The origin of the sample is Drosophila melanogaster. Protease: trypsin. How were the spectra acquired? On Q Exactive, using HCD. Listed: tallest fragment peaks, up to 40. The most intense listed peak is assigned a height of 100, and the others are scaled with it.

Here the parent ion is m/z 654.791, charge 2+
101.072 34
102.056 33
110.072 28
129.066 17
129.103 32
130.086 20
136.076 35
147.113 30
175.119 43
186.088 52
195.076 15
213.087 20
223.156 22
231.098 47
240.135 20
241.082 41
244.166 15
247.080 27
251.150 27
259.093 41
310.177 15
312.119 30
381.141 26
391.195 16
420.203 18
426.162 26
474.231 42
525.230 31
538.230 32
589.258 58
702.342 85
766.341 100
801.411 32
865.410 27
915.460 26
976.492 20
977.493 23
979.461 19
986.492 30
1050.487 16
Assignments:
m/z 766.34: y6
m/z 702.34: y6-CH4SO
m/z 589.26: y5-CH4SO
m/z 231.10: a2
m/z 175.12: y1
m/z 474.23: y4-CH4SO
m/z 259.09: b2
m/z 241.08: b2-H2O
m/z 102.06: a1
m/z 801.41: y7-CH4SO
m/z 538.23: y4
m/z 525.23: b5-H2O
m/z 986.49: y9-CH4SO
m/z 312.12: b3-H2O
m/z 865.41: y7
m/z 915.46: y8-CH4SO
m/z 426.16: b4-H2O
m/z 979.46: y8
m/z 1050.49: y9
m/z 391.20: y3
Proposed sequence: EEANVIDM[+15.9949]SER
Match probability: 0.99
Molecular formula: C51H85N15O23S
Matched intensity: 61%
Order taken from the database: I6-D7, S9-E10